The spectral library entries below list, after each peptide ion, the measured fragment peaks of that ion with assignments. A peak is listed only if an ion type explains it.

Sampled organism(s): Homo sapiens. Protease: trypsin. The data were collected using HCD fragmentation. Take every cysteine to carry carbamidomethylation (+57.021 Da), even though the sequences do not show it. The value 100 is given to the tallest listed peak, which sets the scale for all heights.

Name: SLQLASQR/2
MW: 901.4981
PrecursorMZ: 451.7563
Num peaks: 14
173.128 100 a2
175.119 75 y1
201.123 26 b2
242.149 9 internal-LQ
286.151 8 y2-NH3
303.177 11 y2
329.180 10 b3
342.692 29 y6-H2O++
390.209 21 y3
442.750 10 p-H2O++
461.246 47 y4
574.330 56 y5
685.362 23 y6-NH3
702.388 58 y6
Reliability: very strong